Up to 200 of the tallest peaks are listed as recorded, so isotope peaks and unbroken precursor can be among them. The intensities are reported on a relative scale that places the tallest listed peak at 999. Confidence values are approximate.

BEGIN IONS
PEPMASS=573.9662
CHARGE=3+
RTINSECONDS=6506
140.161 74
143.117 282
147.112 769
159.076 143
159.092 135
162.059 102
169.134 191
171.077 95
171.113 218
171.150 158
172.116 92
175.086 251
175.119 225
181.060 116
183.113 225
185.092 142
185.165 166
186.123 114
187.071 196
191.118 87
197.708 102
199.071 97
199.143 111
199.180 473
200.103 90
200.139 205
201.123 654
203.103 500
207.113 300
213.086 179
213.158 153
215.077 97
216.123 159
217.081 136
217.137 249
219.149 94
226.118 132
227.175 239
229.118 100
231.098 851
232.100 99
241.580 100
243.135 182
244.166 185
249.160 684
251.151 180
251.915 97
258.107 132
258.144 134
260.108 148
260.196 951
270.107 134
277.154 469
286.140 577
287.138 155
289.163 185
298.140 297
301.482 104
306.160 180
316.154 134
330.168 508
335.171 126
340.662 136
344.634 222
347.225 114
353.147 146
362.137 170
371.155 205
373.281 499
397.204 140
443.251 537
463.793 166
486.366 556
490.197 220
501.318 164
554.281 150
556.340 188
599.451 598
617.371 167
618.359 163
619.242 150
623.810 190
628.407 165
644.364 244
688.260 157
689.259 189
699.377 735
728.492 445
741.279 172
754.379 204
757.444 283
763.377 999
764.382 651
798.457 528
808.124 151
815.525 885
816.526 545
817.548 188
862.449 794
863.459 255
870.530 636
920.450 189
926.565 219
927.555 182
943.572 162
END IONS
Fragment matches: 147.112 y(1), 203.103 a(2), 213.086 b(2)-H2O, 231.098 b(2), 232.100 b(2)+i, 260.196 y(2), 330.168 internal SEI, 362.137 b(3), 373.281 y(3), 443.251 internal SEIL, 486.366 y(4), 490.197 b(4), 599.451 y(5), 619.242 b(5), 688.260 b(6)-H2O, 728.492 y(6), 815.525 y(7), 816.526 y(7)+i, 926.565 y(8)-NH3
Assignment: TEMQESAQSEILILK
Confidence: 99%
Mods: none
Calculated monoisotopic mass: 1718.8761 Da
Share of listed intensity explained: 31%
Backbone bonds with an ion: 11 of 14
Observed mass: 1718.877 Da
Looks chimeric with: ADVVDM[+15.9949]VINR (2+, m/z 574.29): 175.119 y(1), 187.071 b(2), 286.140 b(3), 289.163 y(2), 501.318 y(4), 763.377 y(6), 862.449 y(7)

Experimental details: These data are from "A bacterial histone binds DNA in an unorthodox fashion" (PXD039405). Experimental condition: organism: Bdellovibrio bacteriovorus; material: cells; extract: whole cell extract; method: Q Exactive, HCD, 120 min gradient. Protein cleavage by trypsin. Fragmentation used: HCD.